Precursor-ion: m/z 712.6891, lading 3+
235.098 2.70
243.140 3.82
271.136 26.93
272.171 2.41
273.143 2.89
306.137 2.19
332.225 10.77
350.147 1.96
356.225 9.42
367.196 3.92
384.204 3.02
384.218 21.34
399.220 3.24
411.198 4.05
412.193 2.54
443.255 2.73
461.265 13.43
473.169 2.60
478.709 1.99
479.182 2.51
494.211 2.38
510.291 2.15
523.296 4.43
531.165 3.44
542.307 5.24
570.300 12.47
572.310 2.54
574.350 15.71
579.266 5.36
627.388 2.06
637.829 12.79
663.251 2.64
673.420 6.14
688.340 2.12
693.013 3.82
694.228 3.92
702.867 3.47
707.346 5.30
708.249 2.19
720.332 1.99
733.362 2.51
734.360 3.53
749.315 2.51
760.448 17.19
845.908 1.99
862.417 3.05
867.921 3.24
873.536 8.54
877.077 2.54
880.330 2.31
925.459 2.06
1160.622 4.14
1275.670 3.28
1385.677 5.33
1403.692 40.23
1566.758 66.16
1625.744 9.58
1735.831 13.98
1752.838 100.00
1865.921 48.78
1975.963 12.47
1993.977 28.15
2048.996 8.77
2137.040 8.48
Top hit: AAQIWYENDGDLSVLEGKK
Est. probability: 99%
Modified residues: none
Theoretical neutral mass: 2135.0535 Da
Error: -3.8 ppm
Explained intensity: 82%
Order not shown by the fragments: G10-D11, G17-K19
Peak identities:
235.098 2.70 [?]
243.140 3.82 [a3]
271.136 26.93 [b3]
272.171 2.41 [?]
273.143 2.89 [?]
306.137 2.19 [?]
332.225 10.77 [y3]
350.147 1.96 [int. WY]
356.225 9.42 [a4]
367.196 3.92 [b4-NH3]
384.204 3.02 [?]
384.218 21.34 [b4]
399.220 3.24 [int. VLEG]
411.198 4.05 [?]
412.193 2.54 [?]
443.255 2.73 [y4-H2O]
461.265 13.43 [y4]
473.169 2.60 [?]
478.709 1.99 [?]
479.182 2.51 [?]
494.211 2.38 [?]
510.291 2.15 [?]
523.296 4.43 [y10++]
531.165 3.44 [?]
542.307 5.24 [a5]
570.300 12.47 [b5]
572.310 2.54 [?]
574.350 15.71 [y5]
579.266 5.36 [?]
627.388 2.06 [?]
637.829 12.79 [y12++]
663.251 2.64 [?]
673.420 6.14 [y6]
688.340 2.12 [?]
693.013 3.82 [?]
694.228 3.92 [?]
702.867 3.47 [?]
707.346 5.30 [?]
708.249 2.19 [?]
720.332 1.99 [?]
733.362 2.51 [b6]
734.360 3.53 [?]
749.315 2.51 [?]
760.448 17.19 [y7]
845.908 1.99 [?]
862.417 3.05 [b7]
867.921 3.24 [y15-H2O++]
873.536 8.54 [y8]
877.077 2.54 [?]
880.330 2.31 [?]
925.459 2.06 [?]
1160.622 4.14 [y11]
1275.670 3.28 [?]
1385.677 5.33 [y13-H2O]
1403.692 40.23 [y13]
1566.758 66.16 [y14]
1625.744 9.58 [?]
1735.831 13.98 [y15-NH3]
1752.838 100.00 [y15]
1865.921 48.78 [y16]
1975.963 12.47 [y17-H2O]
1993.977 28.15 [y17]
2048.996 8.77 [?]
2137.040 8.48 [?]

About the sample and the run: Protein cleavage by trypsin.